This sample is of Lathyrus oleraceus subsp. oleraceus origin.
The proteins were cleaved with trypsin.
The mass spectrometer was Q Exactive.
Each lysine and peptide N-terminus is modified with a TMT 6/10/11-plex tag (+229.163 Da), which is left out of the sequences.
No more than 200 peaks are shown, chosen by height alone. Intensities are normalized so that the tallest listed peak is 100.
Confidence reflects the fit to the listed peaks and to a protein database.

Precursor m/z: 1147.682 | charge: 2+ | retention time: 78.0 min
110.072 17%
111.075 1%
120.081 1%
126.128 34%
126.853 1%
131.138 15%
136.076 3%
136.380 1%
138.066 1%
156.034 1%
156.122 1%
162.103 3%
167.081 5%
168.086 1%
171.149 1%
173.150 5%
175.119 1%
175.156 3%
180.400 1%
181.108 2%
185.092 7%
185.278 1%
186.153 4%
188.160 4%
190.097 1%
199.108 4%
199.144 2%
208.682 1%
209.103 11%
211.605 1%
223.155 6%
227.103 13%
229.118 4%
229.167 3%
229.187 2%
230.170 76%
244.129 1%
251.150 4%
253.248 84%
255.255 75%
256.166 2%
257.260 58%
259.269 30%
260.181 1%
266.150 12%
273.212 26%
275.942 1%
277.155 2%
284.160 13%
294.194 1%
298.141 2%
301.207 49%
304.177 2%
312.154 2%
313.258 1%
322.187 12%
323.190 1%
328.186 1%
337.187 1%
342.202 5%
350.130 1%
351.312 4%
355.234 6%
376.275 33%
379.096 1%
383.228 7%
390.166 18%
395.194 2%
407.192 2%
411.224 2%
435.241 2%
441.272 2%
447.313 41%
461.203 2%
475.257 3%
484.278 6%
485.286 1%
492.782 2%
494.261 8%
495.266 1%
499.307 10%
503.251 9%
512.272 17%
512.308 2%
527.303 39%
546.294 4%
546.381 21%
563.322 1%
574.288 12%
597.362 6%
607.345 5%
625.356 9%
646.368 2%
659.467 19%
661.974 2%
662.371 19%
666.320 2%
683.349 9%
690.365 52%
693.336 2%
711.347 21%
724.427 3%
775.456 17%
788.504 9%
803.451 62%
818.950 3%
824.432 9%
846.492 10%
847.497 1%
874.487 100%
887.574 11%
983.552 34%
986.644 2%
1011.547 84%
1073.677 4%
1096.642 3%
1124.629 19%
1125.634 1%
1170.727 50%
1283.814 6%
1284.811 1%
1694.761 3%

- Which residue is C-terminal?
  Lysine (K).

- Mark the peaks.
  H immonium = 110.072; H immonium isotope = 111.075; reporter ion = 126.128; reporter ion = 131.138; Y immonium = 136.076; int PS-H2O = 167.081; int PS-H2O isotope = 168.086; int VV-CO = 171.149; int AH-CO = 181.108; int PS = 185.092; int PE-CO = 199.108; int VV = 199.144; int AH = 209.103; int HI-CO = 223.155; int PE = 227.103; int VE = 229.118; tag ion = 230.170; int HI = 251.150; int PSV-H2O = 266.150; a1 = 273.212; int YL = 277.155; int PSV = 284.160; b1 = 301.207; int LAH = 322.187; int LAH isotope = 323.190; int VVE = 328.186; int VEL = 342.202; y1 = 376.275; int PSVV = 383.228; int PEY = 390.166; int VVEL = 441.272; y2 = 447.313; a3 = 499.307; int PEYL = 503.251; int PSVVE = 512.272; b3 = 527.303; y3 = 546.381; int PEYLA = 574.288; int PSVVEL = 625.356; y4 = 659.467; a4 = 662.371; b4 = 690.365; int PEYLAH = 711.347; a5 = 775.456; y5 = 788.504; b5 = 803.451; a6 = 846.492; a6 isotope = 847.497; b6 = 874.487; y6 = 887.574; a7 = 983.552; y7 = 986.644; b7 = 1011.547; y8 = 1073.677; a8 = 1096.642; b8 = 1124.629; b8 isotope = 1125.634; y9 = 1170.727; y10 = 1283.814; y10 isotope = 1284.811

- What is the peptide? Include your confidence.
  APEYLAHIPSVVELVAK, probability 0.99

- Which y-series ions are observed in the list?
  y1, y2, y3, y4, y5, y6, y7, y8, y9 and y10.

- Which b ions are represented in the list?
  b1, b3, b4, b5, b6, b7 and b8.

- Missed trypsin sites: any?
  No.